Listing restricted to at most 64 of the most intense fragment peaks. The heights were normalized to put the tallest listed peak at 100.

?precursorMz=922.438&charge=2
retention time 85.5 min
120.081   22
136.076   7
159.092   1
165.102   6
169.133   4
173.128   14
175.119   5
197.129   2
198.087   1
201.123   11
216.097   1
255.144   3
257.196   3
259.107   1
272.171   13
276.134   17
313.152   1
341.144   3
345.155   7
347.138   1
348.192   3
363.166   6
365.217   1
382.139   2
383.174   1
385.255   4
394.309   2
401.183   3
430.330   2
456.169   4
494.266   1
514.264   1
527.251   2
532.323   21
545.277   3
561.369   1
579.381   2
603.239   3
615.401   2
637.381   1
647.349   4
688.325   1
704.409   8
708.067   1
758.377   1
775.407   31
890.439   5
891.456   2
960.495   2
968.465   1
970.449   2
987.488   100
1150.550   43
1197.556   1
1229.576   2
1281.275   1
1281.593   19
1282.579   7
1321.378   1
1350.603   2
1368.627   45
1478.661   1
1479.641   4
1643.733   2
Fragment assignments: [(175.119, "y1 +R"), (272.171, "y2 +P"), (385.255, "y3 +L"), (532.323, "y4 +F"), (647.349, "y5 +D"), (775.407, "y6 +Q"), (890.439, "y7 +D"), (987.488, "y8 +P"), (1150.550, "y9 +Y"), (1281.593, "y10 +M"), (1368.627, "y11 +S"), (1643.733, "y13 +FQ"), (201.123, "b2 +SI"), (348.192, "b3 +F"), (255.144, "y2-NH3"), (758.377, "y6-NH3"), (1350.603, "y11-H2O"), (1478.661, "y12-H2O"), (1479.641, "y12-NH3"), (545.277, "b5-H2O"), (173.128, "a2"), (198.087, "int QS-H2O"), (216.097, "int QS"), (276.134, "int FQ"), (341.144, "int PDQ"), (345.155, "int FQS-H2O"), (347.138, "int QSM"), (363.166, "int FQS"), (382.139, "int SMY"), (456.169, "int PDQD"), (603.239, "int PDQDF"), (120.081, "imm(F)"), (136.076, "imm(Y)")]
Candidate: SIFQSMYPDQDFLPR
Confidence: very high
Modified residues: none; Molecular formula: C84H122N20O25S; Theoretical neutral mass: 1842.8611 Da; Intensity explained: 86%; Backbone bonds with an ion: 13 of 14; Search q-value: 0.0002; Source protein: Rab proteins geranylgeranyltransferase component A (Rep, A0A7M6UEI9); Location: 545-559; Taxon: Apis mellifera

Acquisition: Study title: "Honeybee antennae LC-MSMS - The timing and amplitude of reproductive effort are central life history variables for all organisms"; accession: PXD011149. Sample organism: Apis mellifera. Nurse bee antennae homogenized in liquid nitrogen, urea/thiourea/CHAPS lysis, trypsin digestion, high pH reversed-phase fractionation into 7 fractions; nano-LC-MS/MS on Q Exactive HF with EASY-nLC 1200; label-free quantification in PEAKS. Enzyme: trypsin.